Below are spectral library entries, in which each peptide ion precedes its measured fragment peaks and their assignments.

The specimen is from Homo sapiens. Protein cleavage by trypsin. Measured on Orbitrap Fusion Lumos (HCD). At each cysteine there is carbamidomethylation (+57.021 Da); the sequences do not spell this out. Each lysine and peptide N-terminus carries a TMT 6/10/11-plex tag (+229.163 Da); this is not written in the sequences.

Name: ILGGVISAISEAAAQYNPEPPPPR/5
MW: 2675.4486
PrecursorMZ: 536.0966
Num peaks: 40
120.080 9
136.075 13 imm(Y)
178.332 29
183.149 5
199.107 8 PE-CO internal
200.103 6 AQ internal
217.081 6 SE internal
227.102 13 PE internal
230.169 8 tag ion
233.642 9 y4++
254.149 5
272.166 5
278.114 5 YN internal
281.051 8
282.168 32 y5++
288.120 8 SEA internal
299.061 4
315.258 5 a1
343.255 8 b1
352.198 7 y3-NH3
369.225 16 y3
426.281 19
435.285 6
456.339 6 b2
461.800 11
466.276 27 y4
513.361 7 b3
518.259 6 PEPPP internal
527.348 6
546.301 4 y5-NH3
563.330 100 y5
570.382 56 b4
641.455 16 a5
669.450 70 b5
674.361 4 y6-H2O
782.535 12 b6
789.425 21 y7
851.560 9 b7-H2O
869.563 5 b7
940.601 10 b8
Confidence: firm, 99%